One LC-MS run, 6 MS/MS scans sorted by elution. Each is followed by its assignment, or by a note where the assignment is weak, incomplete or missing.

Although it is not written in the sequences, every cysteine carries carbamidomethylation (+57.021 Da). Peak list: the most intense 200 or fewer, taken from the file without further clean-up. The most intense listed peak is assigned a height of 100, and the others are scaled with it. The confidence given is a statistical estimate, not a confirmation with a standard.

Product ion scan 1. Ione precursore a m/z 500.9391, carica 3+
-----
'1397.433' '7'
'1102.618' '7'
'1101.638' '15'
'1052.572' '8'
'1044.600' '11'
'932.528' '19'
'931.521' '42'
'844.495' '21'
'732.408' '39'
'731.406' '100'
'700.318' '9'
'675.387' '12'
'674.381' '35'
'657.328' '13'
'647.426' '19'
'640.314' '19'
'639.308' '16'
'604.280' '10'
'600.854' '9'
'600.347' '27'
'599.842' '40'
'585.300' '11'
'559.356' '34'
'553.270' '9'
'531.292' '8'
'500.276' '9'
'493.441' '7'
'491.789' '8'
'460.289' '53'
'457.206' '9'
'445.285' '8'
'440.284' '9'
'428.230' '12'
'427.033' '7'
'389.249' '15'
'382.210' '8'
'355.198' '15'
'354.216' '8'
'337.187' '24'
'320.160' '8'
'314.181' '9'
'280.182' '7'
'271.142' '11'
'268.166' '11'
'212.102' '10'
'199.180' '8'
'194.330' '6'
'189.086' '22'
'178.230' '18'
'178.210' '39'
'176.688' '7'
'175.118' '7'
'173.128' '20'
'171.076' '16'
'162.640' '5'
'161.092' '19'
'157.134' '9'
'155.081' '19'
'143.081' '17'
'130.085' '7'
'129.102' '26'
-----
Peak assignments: y2 at 389.249; y3 at 460.289; y4 at 559.356; y4(2+) at 280.182; y5 at 674.381; y6 at 731.406; y7 at 844.495; y8 at 931.521; y9 at 1044.600; y10 at 1101.638; y11(2+) at 599.842; b2 at 189.086; b5 at 457.206; b7 at 657.328; y1-H2O at 129.102; y1-NH3 at 130.085; b2-H2O at 171.076; b6-NH3 at 553.270; b7-H2O at 639.308; a2 at 161.092; internal PG at 155.081; internal NP at 212.102; internal PGI at 268.166; internal AK[GG] at 314.181; internal PGIS at 355.198; internal NPGI at 382.210; y11(2+) 13C at 600.347; y5 13C at 675.387; y6 13C at 732.408; y8 13C at 932.528
Peptide candidates:
1. STNPGISIGDVAK[GG]K: 99%
Chemical formula: C63H109N19O23
Theoretical neutral mass: 1499.7944 Da
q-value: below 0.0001
Taxon: Homo sapiens
Measured neutral mass: 1499.795 Da

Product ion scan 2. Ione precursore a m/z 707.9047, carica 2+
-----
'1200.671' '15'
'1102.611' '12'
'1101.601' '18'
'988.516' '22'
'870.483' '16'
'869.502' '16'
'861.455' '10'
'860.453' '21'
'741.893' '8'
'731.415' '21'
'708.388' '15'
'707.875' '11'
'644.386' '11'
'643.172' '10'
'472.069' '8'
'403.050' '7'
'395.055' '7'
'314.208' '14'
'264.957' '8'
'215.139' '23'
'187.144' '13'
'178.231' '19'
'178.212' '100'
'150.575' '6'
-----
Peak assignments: y5 at 644.386; y6 at 731.415; y7 at 860.453; y8 at 988.516; y9 at 1101.601; y10 at 1200.671; b2 at 215.139; b3 at 314.208; a2 at 187.144; y7 13C at 861.455; y9 13C at 1102.611
Peptide candidates:
1. TIVLQESIGK[GG]GR: 99%
Chemical formula: C60H107N19O20
Theoretical neutral mass: 1413.7940 Da
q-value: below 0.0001
Taxon: Homo sapiens
Measured neutral mass: 1413.795 Da

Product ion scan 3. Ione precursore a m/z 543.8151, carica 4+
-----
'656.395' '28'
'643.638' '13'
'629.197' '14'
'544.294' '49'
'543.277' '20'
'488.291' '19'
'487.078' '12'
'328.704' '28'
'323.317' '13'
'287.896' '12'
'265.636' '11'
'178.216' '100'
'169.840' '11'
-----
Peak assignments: y6 at 656.395; y6(2+) at 328.704; b8(2+) at 488.291
Peptide candidates:
1. HIGK[GG]VVVQVLAEEPEAVLK: 60%
Measured neutral mass: 2171.231 Da

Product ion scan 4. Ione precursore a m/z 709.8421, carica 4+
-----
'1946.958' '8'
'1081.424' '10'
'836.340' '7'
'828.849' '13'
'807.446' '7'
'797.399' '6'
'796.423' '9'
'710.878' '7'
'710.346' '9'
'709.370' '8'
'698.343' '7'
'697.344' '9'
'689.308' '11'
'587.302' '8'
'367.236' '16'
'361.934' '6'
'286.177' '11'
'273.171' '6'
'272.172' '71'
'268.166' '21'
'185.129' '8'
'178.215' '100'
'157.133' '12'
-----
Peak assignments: y2 at 272.172; y6 at 689.308; y7 at 836.340; y9 at 1081.424; y13(2+) at 828.849; b2 at 185.129; b3 at 286.177; b3-H2O at 268.166; b4-H2O at 367.236; a2 at 157.133
Peptide candidates:
1. ALTVPELTQQVFDAK[GG]NMM[Oxidation]AACDPR: 85%
Chemical formula: C119H194N34O40S3
Theoretical neutral mass: 2835.3354 Da
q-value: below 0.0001
Taxon: Homo sapiens
Measured neutral mass: 2835.339 Da

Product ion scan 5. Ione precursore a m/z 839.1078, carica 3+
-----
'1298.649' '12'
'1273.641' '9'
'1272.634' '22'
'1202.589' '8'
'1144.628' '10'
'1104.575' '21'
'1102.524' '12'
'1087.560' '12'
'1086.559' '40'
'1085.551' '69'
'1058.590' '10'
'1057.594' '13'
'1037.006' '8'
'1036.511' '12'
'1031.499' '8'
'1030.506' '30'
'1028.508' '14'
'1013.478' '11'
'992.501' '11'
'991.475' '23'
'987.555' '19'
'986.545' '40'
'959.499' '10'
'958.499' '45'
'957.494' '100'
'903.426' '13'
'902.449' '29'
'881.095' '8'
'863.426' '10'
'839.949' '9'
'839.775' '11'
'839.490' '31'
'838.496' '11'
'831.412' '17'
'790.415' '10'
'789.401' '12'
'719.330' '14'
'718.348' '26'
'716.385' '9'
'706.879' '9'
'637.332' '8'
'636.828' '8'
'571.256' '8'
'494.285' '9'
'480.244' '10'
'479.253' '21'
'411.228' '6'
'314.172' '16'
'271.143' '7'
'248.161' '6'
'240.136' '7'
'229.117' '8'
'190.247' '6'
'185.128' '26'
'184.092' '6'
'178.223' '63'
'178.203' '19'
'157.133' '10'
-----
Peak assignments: y8 at 789.401; y10 at 957.494; y10(2+) at 479.253; y12 at 1085.551; y14 at 1298.649; b8 at 991.475; b9 at 1104.575; b7-H2O at 902.449; b7-NH3 at 903.426; b12-H2O(2+) at 706.879; internal APA at 240.136; y10 13C at 958.499; y10 13C2 at 959.499; y12 13C at 1086.559; y12 13C2 at 1087.560
Peptide candidates:
1. EK[GG]SNFSLAILNVGAPAAGMNAAVR: 90%
Chemical formula: C108H179N33O34S
Theoretical neutral mass: 2514.3013 Da
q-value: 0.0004
Taxon: Homo sapiens
Measured neutral mass: 2514.302 Da

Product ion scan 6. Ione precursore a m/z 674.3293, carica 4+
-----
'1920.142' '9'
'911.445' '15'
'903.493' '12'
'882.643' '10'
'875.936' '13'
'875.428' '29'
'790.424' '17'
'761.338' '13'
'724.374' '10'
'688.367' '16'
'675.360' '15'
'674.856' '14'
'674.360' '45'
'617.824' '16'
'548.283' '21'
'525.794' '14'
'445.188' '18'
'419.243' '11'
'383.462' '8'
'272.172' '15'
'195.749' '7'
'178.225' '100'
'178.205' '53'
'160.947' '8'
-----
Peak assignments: y10(2+) at 688.367; y14(2+) at 875.428; b7 at 761.338; y14(2+) 13C at 875.936
Peptide candidates:
1. MIQMAGEIADGMAYLNANK[GG]FVHR: 60%
Measured neutral mass: 2693.288 Da

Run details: The sample was sourced from Homo sapiens. The sample: strain: HEK293T; material: cells; extract: K-ε-GG ubiquitin remnant peptide enrichment. The proteins underwent trypsin digestion. The peptide ions were fragmented by HCD; the mass spectrometer was Orbitrap Fusion Lumos.